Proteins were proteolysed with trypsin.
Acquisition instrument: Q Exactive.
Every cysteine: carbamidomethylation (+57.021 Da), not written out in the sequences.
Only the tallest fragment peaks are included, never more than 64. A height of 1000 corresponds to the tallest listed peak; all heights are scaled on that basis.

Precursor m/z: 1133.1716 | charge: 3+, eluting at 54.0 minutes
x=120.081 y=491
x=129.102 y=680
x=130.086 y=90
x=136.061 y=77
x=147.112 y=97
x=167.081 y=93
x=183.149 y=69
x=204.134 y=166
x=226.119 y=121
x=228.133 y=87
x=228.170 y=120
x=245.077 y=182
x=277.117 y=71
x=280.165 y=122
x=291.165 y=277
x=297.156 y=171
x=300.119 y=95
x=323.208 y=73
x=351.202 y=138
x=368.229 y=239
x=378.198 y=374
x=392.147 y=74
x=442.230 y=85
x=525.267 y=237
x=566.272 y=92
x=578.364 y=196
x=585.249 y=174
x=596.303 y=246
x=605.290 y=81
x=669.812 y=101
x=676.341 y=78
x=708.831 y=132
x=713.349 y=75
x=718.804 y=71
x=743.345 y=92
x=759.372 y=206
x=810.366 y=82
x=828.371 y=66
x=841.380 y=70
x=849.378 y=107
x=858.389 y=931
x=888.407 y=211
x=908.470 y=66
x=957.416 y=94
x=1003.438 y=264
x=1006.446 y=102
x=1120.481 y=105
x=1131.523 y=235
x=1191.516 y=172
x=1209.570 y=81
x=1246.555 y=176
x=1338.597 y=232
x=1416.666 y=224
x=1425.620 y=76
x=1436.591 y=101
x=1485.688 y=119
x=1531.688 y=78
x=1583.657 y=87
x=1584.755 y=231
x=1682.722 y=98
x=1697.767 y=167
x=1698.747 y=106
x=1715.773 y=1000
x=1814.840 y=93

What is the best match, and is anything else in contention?
VKAS(+79.97)PITNDGEDEFVPSDGLDKDEYAFSSGK, 99%

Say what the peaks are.
1715.773 = y16; 858.389 = y16²⁺; 129.102 = y1-H2O; 120.081 = Imm-F; 378.198 = y4; 291.165 = y3; 1003.438 = y9; 596.303 = y6; 368.229 = b4-H3PO4; 525.267 = y5; 1131.523 = y10; 1584.755 = b15-H3PO4; 1416.666 = y13; 888.407 = y8; 759.372 = y7; 578.364 = b6-H3PO4; 245.077 = int(ED); 1246.555 = y11; 585.249 = int(PSDGLD); 1697.767 = y16-H2O; 204.134 = y2; 708.831 = y13²⁺; 228.170 = b2; 1485.688 = b14-H3PO4; 849.378 = y16-H2O²⁺; 1698.747 = y16-NH3; 669.812 = b13-H3PO4²⁺; 1436.591 = b13; 1682.722 = b15; 147.112 = y1; 300.119 = int(PSD); 1814.840 = y17; 566.272 = y10²⁺; 743.345 = b14-H3PO4²⁺; 130.086 = y1-NH3; 1583.657 = b14; 1209.570 = b12-H3PO4; 605.290 = b12-H3PO4²⁺; 676.341 = b6; 1531.688 = y14; 392.147 = int(DEF); 277.117 = int(EF); 718.804 = b13²⁺

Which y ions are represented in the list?
y1, y2, y3, y4, y5, y6, y7, y8, y9, y10, y11, y13, y14, y16 and y17.

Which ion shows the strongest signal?
The identity of the m/z 1715.773 peak is y16: the last 16 residues (PSDGLDKDEYAFSSGK), charge 1+.